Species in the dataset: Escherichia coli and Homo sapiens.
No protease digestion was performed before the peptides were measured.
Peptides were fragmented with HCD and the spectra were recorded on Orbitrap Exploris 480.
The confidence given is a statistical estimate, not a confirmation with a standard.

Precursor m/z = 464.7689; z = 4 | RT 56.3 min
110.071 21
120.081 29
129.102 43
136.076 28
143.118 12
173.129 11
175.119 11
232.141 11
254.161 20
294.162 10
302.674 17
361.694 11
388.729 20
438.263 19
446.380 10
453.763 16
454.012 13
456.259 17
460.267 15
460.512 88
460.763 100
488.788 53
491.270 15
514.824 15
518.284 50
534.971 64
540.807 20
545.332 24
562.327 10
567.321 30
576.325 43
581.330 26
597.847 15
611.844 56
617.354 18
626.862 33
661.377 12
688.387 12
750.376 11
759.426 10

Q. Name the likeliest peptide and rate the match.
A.
1. PRHGRYLTVAAVFRGR (firm)

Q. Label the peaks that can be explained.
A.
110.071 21 imm H
120.081 29 imm F
129.102 43 unknown
136.076 28 imm Y
143.118 12 unknown
173.129 11 unknown
175.119 11 y1
232.141 11 y2
254.161 20 b2
294.162 10 b5-NH3^2
302.674 17 b5^2
361.694 11 unknown
388.729 20 y7^2
438.263 19 y8^2
446.380 10 unknown
453.763 16 unknown
454.012 13 unknown
456.259 17 unknown
460.267 15 precursor-H2O^4
460.512 88 precursor-NH3^4
460.763 100 precursor-NH3^4 isotope
488.788 53 y9^2
491.270 15 b8^2
514.824 15 unknown
518.284 50 y4-NH3
534.971 64 y14^3
540.807 20 b9^2
545.332 24 y10^2
562.327 10 unknown
567.321 30 b10-H2O^2
576.325 43 b10^2
581.330 26 unknown
597.847 15 unknown
611.844 56 b11^2
617.354 18 y5-NH3
626.862 33 y11^2
661.377 12 b12^2
688.387 12 y6-NH3
750.376 11 b6-NH3
759.426 10 y7-NH3

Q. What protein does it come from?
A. Tubulin beta-4A chain (TUBB4A, P04350, Homo sapiens), residues 305 to 320 (other genes whose proteins hold it: 2).

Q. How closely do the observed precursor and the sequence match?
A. Theory gives m/z 464.7683; the error is then +1.3 ppm.